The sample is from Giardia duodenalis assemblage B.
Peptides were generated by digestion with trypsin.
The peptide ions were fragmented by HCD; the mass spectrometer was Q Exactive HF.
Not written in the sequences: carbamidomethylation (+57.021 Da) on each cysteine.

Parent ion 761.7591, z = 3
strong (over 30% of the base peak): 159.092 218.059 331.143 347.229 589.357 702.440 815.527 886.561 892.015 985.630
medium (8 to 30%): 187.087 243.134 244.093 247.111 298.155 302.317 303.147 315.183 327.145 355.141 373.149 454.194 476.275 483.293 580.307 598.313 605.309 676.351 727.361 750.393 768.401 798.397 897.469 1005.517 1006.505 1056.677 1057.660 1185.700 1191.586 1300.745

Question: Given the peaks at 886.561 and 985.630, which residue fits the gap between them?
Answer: Subtraction gives 99.069, which matches the residue mass of valine (V) (99.068).

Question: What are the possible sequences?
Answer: EGWKPGISKDEAVALLLESLK
Confidence: 99%
Could also be: -

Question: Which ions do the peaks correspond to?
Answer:
159.092,W immonium
243.134,internal LE
315.183,internal WK
347.229,y3
355.141,b3-H2O
373.149,b3
476.275,y4
483.293,internal PGISK
589.357,y5
605.309,b11-H2O 2+
702.440,y6
750.393,b7-H2O
768.401,b7
815.527,y7
886.561,y8
892.015,y17 2+
985.630,y9
1056.677,y10
1185.700,y11
1300.745,y12
Probably co-isolated: CGLWDTIASELEK/2 at m/z 761.37, with b2 218.059, b3 331.143, y6 676.351, y9 1005.517, y10 1191.586